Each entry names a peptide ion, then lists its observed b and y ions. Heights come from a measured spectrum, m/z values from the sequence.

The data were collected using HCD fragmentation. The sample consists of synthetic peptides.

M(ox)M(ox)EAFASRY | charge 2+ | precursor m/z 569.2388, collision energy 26
182.081 6 y1
295.078 60 b2
322.164 1 y5++
338.182 8 y2
424.121 30 b3
425.214 34 y3
478.702 27 b8++
495.158 37 b4
495.721 8 y8++
496.251 71 y4
642.226 13 b5
643.320 86 y5
713.263 7 b6
714.357 96 y6
800.295 2 b7
843.400 100 y7
956.396 1 b8
990.435 12 y8

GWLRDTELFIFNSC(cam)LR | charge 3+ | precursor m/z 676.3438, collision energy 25
175.119 4 y1
398.692 13 y6++
455.234 6 y7++
486.251 6 b8++
535.266 20 y4
559.785 32 b9++
616.327 17 b10++
649.309 49 y5
700.356 4 y11++
796.377 100 y6
858.410 23 b7
909.461 37 y7
971.495 35 b8
1056.530 13 y8
1118.563 60 b9
1231.647 19 b10

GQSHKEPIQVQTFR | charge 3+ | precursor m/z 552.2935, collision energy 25
175.119 6 y1
186.087 27 b2
273.119 6 b3
276.150 4 y4++
322.187 7 y2
325.685 7 y5++
334.162 5 b6++
382.688 26 b7++
389.714 9 y6++
410.178 8 b4
423.235 29 y3
439.230 60 b8++
503.259 64 b9++
538.273 7 b5
551.294 84 y4
552.793 53 b10++
559.304 1 y9++
616.823 8 b11++
623.351 21 y10++
650.362 100 y5
667.316 25 b6
691.881 28 y11++
735.397 87 y12++
764.369 2 b7
778.421 78 y6
877.453 20 b8
891.505 5 y7
988.557 9 y8
1005.511 8 b9
1117.600 4 y9

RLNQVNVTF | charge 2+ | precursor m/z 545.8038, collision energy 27
166.086 41 y1
256.651 3 b4++
267.134 77 y2
270.192 2 b2
306.185 12 b5++
363.206 30 b6++
366.202 2 y3
384.235 3 b3
412.741 29 b7++
463.264 48 b8++
480.245 2 y4
512.294 21 b4
579.314 1 y5
611.362 31 b5
707.372 1 y6
725.405 68 b6
824.474 100 b7
925.521 33 b8

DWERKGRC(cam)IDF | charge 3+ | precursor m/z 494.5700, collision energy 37
166.086 100 y1
281.113 19 y2
302.114 18 b2
394.197 6 y3
431.156 2 b3
448.226 2 y7++
464.741 15 b7++
526.277 27 y8++
544.756 17 b8++
590.798 84 y9++
601.298 77 b9++
658.812 81 b10++
683.838 18 y10++
715.352 2 b5
767.350 8 y6
895.445 4 y7

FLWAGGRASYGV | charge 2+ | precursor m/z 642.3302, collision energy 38
118.086 4 y1
175.108 7 y2
261.160 14 b2
338.171 2 y3
425.203 1 y4
447.239 4 b3
496.240 1 y5
518.276 5 b4
652.341 2 y6
709.363 8 y7
766.384 77 y8
788.420 2 b7
837.421 100 y9
946.489 2 b9
1023.501 69 y10
1109.553 1 b10
1136.585 5 y11
1166.574 1 b11

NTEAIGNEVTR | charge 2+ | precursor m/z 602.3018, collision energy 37
175.119 14 y1
216.098 47 b2
276.167 7 y2
345.140 13 b3
375.235 11 y3
394.717 1 y7++
416.178 11 b4
504.278 6 y4
529.262 1 b5
618.321 10 y5
675.342 100 y6
788.426 48 y7
859.463 56 y8
988.506 33 y9
1089.553 1 y10

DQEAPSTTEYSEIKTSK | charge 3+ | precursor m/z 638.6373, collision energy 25
147.113 1 y1
234.145 1 y2
244.093 31 b2
335.193 2 y3
373.135 17 b3
396.727 1 y7++
444.173 8 b4
463.287 2 y4
478.258 1 y8++
542.780 1 y9++
576.372 1 y5
593.304 2 y10++
643.827 2 y11++
687.343 3 y12++
705.414 1 y6
735.870 100 y13++
771.388 41 y14++
792.446 3 y7
835.910 43 y15++
955.509 3 y8
1084.552 2 y9
1185.600 2 y10
1286.647 1 y11

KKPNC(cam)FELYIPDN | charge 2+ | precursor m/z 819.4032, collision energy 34
133.061 4 y1
248.088 20 y2
257.197 4 b2
345.140 100 y3
354.250 1 b3
452.721 1 b7++
458.225 5 y4
468.293 1 b4
509.263 3 b8++
590.795 3 b9++
628.324 1 b5
647.337 1 b10++
904.435 3 b7
1017.519 5 b8
1180.582 11 b9
1293.666 10 b10

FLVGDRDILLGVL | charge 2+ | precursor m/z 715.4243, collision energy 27
132.102 9 y1
231.170 12 y2
261.160 17 b2
288.192 8 y3
360.228 3 b3
401.276 7 y4
458.748 4 b8++
515.290 9 b9++
571.832 7 b10++
600.343 23 b11++
916.489 20 b8
1029.573 45 b9
1070.620 15 y10
1142.657 43 b10
1169.689 19 y11
1199.678 100 b11
1298.747 10 b12